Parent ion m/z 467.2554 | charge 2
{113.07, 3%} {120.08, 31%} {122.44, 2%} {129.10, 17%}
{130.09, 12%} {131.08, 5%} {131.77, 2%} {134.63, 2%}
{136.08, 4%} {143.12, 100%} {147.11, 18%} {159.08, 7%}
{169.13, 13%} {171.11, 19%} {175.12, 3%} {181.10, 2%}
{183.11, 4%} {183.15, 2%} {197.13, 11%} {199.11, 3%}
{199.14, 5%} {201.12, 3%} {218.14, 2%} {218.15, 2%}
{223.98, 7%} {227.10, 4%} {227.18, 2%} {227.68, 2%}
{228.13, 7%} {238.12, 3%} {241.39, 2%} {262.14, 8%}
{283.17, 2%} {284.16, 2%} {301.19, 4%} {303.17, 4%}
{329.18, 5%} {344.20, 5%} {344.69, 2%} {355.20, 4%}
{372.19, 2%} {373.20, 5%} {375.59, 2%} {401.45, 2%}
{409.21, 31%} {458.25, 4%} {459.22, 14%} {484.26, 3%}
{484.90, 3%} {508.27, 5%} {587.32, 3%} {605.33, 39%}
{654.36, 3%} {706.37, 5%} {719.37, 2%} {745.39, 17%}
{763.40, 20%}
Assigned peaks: [(120.08, "Imm-F"), (129.10, "y1-H2O"), (130.09, "y1-NH3"), (131.08, "int GT-CO"), (143.12, "a2"), (147.11, "y1"), (159.08, "int GT"), (169.13, "int PV-CO"), (171.11, "b2"), (181.10, "int TP-H2O"), (197.13, "int PV"), (199.11, "int TP"), (228.13, "b3"), (262.14, "y2"), (301.19, "a4"), (303.17, "y5^2+"), (329.18, "b4"), (344.20, "int PVF"), (344.69, "y6-H2O^2+"), (355.20, "int GTPV"), (373.20, "y7-H2O^2+"), (409.21, "y3"), (458.25, "prec-H2O^2+"), (459.22, "int PVFD"), (508.27, "y4"), (587.32, "y5-H2O"), (605.33, "y5"), (654.36, "b7-H2O"), (706.37, "y6"), (745.39, "y7-H2O"), (763.40, "y7")]
Top hit: GLGTPVFDK, 0.99
Modifications: none
Elemental formula: C43H68N10O13
Calculated mass: 932.4967 Da
Precursor error: -0.5 ppm
Explained intensity: 85%
Precursor neutral mass: 932.496 Da
Residues the ladder does not order: G1-L2

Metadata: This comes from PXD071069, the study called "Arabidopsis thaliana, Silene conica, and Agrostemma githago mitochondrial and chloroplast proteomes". Proteins were cut into peptides with trypsin. Instrument = Q Exactive HF; fragmentation = HCD.